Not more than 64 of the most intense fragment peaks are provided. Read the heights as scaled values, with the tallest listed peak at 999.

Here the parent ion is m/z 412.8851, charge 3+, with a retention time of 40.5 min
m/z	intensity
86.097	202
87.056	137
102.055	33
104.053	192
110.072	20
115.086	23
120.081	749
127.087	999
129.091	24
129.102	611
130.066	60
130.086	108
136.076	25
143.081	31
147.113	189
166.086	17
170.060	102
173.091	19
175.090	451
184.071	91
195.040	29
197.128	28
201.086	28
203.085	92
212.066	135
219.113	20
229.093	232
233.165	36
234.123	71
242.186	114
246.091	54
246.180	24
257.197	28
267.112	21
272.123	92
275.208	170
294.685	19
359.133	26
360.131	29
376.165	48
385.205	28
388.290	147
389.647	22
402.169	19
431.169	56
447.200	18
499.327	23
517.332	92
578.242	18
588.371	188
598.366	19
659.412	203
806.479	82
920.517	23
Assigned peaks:
- imm. F, 120.081
- y1-H2O, 129.102
- a2, 175.090
- NN internal, 229.093
- y6, 659.412
- imm. L/I, 86.097
- imm. M, 104.053
- y1, 147.113
- y5, 588.371
- y2, 275.208
- y3, 388.290
- imm. N, 87.056
- LK internal, 242.186
- y1-NH3, 130.086
- AAE internal, 272.123
- b2, 203.085
- y4, 517.332
- y7, 806.479
- b4, 431.169
- MN internal, 246.091
- imm. E, 102.055
- AA internal, 143.081
- MNN internal, 360.131
- AAEL internal, 385.205
- AE internal, 201.086
- y2-H2O, 257.197
- AA-CO internal, 115.086
- y8, 920.517
- y4-H2O, 499.327
- FA internal, 219.113
- y5++, 294.685
- AE-CO internal, 173.091
- b5, 578.242
- NNFA internal, 447.200
Match: AMNNFAAELKK - 0.99
Mods: none; Formula: C54H89N15O16S; Monoisotopic mass: 1235.6332 Da; Mass error: +0.2 ppm; Cleavages seen: 9 of 10; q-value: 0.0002; Source protein: NTR domain-containing protein (DPMN_172131, A0A9D4E2J1); Location: 1731-1741; Organism: Dreissena polymorpha; Observed mass: 1235.633 Da

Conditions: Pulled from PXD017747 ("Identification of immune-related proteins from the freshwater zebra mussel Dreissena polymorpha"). Species sampled: Dreissena polymorpha. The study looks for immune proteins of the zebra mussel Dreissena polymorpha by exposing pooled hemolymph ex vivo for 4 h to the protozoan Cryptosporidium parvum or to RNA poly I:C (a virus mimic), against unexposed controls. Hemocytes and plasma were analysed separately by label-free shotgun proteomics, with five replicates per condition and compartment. Digest: trypsin. Instrument used: Q Exactive HF.